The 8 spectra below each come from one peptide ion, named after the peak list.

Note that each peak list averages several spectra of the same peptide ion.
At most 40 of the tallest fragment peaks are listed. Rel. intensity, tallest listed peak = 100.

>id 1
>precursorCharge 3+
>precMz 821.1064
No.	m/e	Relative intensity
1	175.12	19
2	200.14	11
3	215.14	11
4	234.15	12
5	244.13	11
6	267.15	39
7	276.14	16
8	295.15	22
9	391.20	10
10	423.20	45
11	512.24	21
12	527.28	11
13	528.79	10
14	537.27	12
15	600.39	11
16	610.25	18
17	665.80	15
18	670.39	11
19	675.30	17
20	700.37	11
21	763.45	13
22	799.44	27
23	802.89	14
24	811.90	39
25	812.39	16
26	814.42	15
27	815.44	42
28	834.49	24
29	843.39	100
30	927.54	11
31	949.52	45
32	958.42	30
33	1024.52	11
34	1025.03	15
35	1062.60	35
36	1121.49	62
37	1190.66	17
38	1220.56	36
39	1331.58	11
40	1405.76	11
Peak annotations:
y1+: 175.12
y5+: 600.39
y6+: 763.45
y7+: 834.49
y8+: 949.52
y9+: 1062.60
y10+: 1190.66
y12+: 1405.76
b6+: 670.39
b7+: 799.44
b8+: 927.54
b9++: 528.79
b12++: 700.37
b14++: 814.42
prec-NH3+++: 815.44
ID: LRSELAEKESQQLDAYLQALR - 0.99

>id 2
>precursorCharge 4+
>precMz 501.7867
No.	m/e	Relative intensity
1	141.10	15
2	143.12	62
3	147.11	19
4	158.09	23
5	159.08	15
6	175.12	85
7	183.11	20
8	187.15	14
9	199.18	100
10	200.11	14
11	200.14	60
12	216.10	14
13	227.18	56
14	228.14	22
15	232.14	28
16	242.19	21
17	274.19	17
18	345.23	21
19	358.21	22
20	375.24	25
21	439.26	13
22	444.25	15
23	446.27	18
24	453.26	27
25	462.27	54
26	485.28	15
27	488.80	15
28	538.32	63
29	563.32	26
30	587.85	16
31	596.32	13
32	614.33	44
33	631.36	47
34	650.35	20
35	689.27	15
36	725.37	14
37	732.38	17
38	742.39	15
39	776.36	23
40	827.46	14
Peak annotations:
y1+: 175.12
y2+: 232.14
y3+: 345.23
y4+: 446.27
y6+: 631.36
b7++: 453.26
b9++: 538.32
b10++: 587.85
y1-NH3+: 158.09
y5-H2O+: 485.28
y6-NH3+: 614.33
y7-NH3+: 742.39
b7-H2O++: 444.25
ID: LRHLHTFVAVAQQGTLGR - 0.90

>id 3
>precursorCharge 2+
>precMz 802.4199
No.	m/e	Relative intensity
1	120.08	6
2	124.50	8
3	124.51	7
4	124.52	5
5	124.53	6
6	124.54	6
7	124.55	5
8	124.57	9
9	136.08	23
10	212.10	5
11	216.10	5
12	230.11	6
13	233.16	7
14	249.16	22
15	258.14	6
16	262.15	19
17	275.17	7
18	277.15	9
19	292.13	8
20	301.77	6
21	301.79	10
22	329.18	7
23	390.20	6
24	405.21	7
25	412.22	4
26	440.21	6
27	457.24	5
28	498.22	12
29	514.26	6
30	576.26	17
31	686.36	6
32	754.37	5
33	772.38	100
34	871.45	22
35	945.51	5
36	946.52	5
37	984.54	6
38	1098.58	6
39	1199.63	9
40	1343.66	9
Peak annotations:
y2+: 275.17
y3+: 390.20
y5+: 576.26
y7+: 772.38
y8+: 871.45
y9+: 984.54
y10+: 1098.58
y11+: 1199.63
b2+: 277.15
b3+: 405.21
y2-NH3+: 258.14
y7-H2O+: 754.37
a2+: 249.16
int. QT-H2O: 212.10
int. TN: 216.10
int. QT: 230.11
int. YQ: 292.13
int. TNL: 329.18
int. QTNL: 457.24
int. PVGED: 498.22
imm Y: 136.08
ID: LYQTNLVPVGEDQK - 0.99

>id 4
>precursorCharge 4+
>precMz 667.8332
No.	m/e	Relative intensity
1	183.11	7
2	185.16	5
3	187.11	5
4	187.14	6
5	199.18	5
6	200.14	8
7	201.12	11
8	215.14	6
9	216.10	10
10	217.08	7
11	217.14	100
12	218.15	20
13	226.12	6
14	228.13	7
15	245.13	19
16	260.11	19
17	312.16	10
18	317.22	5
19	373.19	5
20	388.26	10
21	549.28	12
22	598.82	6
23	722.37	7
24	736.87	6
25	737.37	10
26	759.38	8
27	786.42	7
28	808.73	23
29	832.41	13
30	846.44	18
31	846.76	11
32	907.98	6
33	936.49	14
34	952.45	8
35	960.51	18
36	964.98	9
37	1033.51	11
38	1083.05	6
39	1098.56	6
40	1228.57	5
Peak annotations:
y2+: 218.15
y3+: 317.22
y4+: 388.26
y8+: 832.41
y10++: 549.28
y17++: 964.98
y18++: 1033.51
y19++: 1083.05
y19+++: 722.37
y21+++: 808.73
b2+: 245.13
y2-H2O+: 200.14
y2-NH3+: 201.12
a2+: 217.14
int. QV: 228.13
int. MQ: 260.11
int. IMQ: 373.19
ID: MIMQVHDELVFEVHKDDVDAVAK - 0.99

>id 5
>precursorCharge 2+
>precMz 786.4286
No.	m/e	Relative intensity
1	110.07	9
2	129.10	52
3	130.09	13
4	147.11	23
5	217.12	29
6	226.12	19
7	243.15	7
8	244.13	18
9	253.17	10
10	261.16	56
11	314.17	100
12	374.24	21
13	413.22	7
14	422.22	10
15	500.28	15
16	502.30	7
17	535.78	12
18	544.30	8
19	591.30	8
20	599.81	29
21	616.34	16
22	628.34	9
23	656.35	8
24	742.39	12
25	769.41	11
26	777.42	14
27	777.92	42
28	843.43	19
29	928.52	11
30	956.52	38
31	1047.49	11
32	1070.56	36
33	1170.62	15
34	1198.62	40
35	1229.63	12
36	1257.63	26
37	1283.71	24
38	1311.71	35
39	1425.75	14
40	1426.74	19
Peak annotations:
y1+: 147.11
y2+: 261.16
y3+: 374.24
y4+: 502.30
y5+: 616.34
b5+: 628.34
b6+: 742.39
b7+: 843.43
b7++: 422.22
b8+: 956.52
b9+: 1070.56
b9++: 535.78
b10+: 1198.62
b10++: 599.81
b11+: 1311.71
b11++: 656.35
b12+: 1425.75
y1-H2O+: 129.10
y1-NH3+: 130.09
y2-H2O+: 243.15
y2-NH3+: 244.13
b2-NH3+: 253.17
b7-H2O++: 413.22
b10-NH3++: 591.30
a8+: 928.52
a10+: 1170.62
a11+: 1283.71
prec-NH3++: 777.92
b12+ isotope: 1426.74
ID: LRETQNTLNQLNK - 0.99

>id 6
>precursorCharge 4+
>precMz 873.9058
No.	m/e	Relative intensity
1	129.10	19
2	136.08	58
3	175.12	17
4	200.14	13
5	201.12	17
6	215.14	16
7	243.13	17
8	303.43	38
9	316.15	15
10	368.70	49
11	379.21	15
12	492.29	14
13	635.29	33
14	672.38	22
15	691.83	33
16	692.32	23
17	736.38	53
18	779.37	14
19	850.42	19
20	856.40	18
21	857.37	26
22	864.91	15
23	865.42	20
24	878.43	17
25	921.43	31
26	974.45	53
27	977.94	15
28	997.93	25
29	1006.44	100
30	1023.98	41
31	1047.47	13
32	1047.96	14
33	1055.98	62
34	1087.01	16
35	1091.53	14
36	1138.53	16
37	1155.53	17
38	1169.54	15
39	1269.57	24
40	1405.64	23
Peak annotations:
y1+: 175.12
y3+: 379.21
y4+: 492.29
y6+: 736.38
y6++: 368.70
y7+: 850.42
y16++: 977.94
y17++: 1006.44
y18++: 1055.98
y20++: 1169.54
b2+: 201.12
b3+: 316.15
b8+: 921.43
b10+: 1155.53
b11+: 1269.57
b11++: 635.29
b12++: 691.83
b19++: 1087.01
y6-CH4SO+: 672.38
y17-CH4SO++: 974.45
y17-NH3++: 997.93
y18-CH4SO++: 1023.98
y18-NH3++: 1047.47
imm Y: 136.08
b12++ isotope: 692.32
y18-NH3++ isotope: 1047.96
ID: LSDFKSNEYANLVGGERYEPDEENPM(+15.99)LGFR - 0.90

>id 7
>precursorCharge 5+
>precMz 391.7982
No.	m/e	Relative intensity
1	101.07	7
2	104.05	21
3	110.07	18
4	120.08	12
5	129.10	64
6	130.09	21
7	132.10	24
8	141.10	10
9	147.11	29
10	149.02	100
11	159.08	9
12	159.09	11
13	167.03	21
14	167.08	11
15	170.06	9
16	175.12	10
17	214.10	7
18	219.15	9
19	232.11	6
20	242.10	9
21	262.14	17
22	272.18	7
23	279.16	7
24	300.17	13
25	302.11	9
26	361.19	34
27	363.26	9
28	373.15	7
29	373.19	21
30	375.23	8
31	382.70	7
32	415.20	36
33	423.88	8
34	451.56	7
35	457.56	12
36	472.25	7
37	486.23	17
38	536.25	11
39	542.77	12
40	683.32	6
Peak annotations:
y1+: 147.11
y9++: 542.77
y11+++: 423.88
y12+++: 457.56
b2+: 300.17
b3+: 415.20
b4+: 486.23
y1-H2O+: 129.10
y1-NH3+: 130.09
a2+: 272.18
int. WDA: 373.15
imm Q: 101.07
imm H: 110.07
imm W: 159.09
ID: LWDAVTGQHDKDDQAKK - 0.90

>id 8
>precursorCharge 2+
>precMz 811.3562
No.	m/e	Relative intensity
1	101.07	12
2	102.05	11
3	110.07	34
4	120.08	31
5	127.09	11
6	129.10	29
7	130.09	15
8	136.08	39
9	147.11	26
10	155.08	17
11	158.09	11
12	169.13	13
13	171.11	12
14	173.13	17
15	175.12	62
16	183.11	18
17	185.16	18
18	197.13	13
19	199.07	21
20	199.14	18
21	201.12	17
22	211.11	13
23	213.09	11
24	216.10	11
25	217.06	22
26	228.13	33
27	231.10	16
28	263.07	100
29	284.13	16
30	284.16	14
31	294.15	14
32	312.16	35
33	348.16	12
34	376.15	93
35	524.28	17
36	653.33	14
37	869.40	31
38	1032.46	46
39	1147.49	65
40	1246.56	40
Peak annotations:
y1+: 175.12
y4+: 524.28
y5+: 653.33
y7+: 869.40
y8+: 1032.46
y9+: 1147.49
y10+: 1246.56
b2+: 263.07
b3+: 376.15
y1-NH3+: 158.09
b2-CH4SO+: 199.07
b3-CH4SO+: 312.16
a3+: 348.16
int. ET-H2O: 213.09
int. ET: 231.10
imm E: 102.05
imm F: 120.08
imm Y: 136.08
ID: M(+15.99)DLVDYSEETFTR - 0.99

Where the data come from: Sampled organism(s): Escherichia coli. Fragmentation type: HCD.